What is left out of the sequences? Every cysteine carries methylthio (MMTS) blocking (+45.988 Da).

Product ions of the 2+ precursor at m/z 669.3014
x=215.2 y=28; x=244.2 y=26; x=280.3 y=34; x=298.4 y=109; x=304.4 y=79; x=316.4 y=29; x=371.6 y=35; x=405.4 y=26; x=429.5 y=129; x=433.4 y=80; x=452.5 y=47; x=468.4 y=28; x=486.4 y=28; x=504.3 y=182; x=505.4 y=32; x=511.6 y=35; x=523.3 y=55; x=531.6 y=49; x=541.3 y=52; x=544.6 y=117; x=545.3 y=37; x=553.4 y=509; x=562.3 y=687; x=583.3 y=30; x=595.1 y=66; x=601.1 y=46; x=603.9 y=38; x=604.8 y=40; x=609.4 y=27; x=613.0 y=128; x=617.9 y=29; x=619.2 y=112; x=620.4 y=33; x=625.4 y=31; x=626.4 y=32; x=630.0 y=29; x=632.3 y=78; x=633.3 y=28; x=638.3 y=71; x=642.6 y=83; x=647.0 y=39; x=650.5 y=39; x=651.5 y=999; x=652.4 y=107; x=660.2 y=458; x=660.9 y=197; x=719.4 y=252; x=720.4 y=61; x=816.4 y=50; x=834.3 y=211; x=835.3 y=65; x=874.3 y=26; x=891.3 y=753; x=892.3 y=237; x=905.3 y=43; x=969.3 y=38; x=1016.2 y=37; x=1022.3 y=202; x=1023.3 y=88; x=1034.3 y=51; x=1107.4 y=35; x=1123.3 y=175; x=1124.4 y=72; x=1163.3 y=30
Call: LTTMGDSQAEER - near certain
Modified residues: none
Precursor mass error: -3.5 ppm
Bonds covered: 9 of 11
From protein: Peptide-methionine (R)-S-oxide reductase (BEMITA_LOCUS6221, A0A9P0A9Q0)
Residues: 73-84
Protein's organism: Bemisia tabaci
Neutral mass: 1336.588 Da
Order not shown by the fragments: G5-D6, Q8-A9
Peaks accounted for:
x=215.2 y=28 "b2"; x=244.2 y=26 "?"; x=280.3 y=34 "?"; x=298.4 y=109 "b3-H2O"; x=304.4 y=79 "?"; x=316.4 y=29 "?"; x=371.6 y=35 "?"; x=405.4 y=26 "?"; x=429.5 y=129 "?"; x=433.4 y=80 "?"; x=452.5 y=47 "?"; x=468.4 y=28 "?"; x=486.4 y=28 "?"; x=504.3 y=182 "b5 or y4"; x=505.4 y=32 "?"; x=511.6 y=35 "?"; x=523.3 y=55 "?"; x=531.6 y=49 "?"; x=541.3 y=52 "?"; x=544.6 y=117 "?"; x=545.3 y=37 "?"; x=553.4 y=509 "y10-H2O(2+)"; x=562.3 y=687 "y10(2+)"; x=583.3 y=30 "?"; x=595.1 y=66 "?"; x=601.1 y=46 "b6-H2O"; x=603.9 y=38 "?"; x=604.8 y=40 "?"; x=609.4 y=27 "?"; x=613.0 y=128 "y11(2+)"; x=617.9 y=29 "?"; x=619.2 y=112 "b6"; x=620.4 y=33 "b6 iso1"; x=625.4 y=31 "?"; x=626.4 y=32 "?"; x=630.0 y=29 "?"; x=632.3 y=78 "y5"; x=633.3 y=28 "y5 iso1"; x=638.3 y=71 "?"; x=642.6 y=83 "?"; x=647.0 y=39 "?"; x=650.5 y=39 "?"; x=651.5 y=999 "?"; x=652.4 y=107 "?"; x=660.2 y=458 "parent-H2O(2+)"; x=660.9 y=197 "?"; x=719.4 y=252 "y6"; x=720.4 y=61 "y6 iso1"; x=816.4 y=50 "?"; x=834.3 y=211 "y7 or b8"; x=835.3 y=65 "?"; x=874.3 y=26 "y8-NH3"; x=891.3 y=753 "y8"; x=892.3 y=237 "y8 iso1"; x=905.3 y=43 "b9"; x=969.3 y=38 "?"; x=1016.2 y=37 "?"; x=1022.3 y=202 "y9"; x=1023.3 y=88 "y9 iso1"; x=1034.3 y=51 "b10"; x=1107.4 y=35 "?"; x=1123.3 y=175 "y10"; x=1124.4 y=72 "y10 iso1"; x=1163.3 y=30 "b11"

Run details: Derived from Bemisia tabaci. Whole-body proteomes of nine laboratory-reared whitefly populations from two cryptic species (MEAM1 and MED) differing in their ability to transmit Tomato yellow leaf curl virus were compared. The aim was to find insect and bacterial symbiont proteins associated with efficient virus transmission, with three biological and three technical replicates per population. The sample: material: whole adult insects; medium: cotton seedlings. Proteins were subjected to digestion with trypsin. Instrument for these spectra: LTQ Orbitrap Velos. Fragment m/z values are accurate only to about 0.5.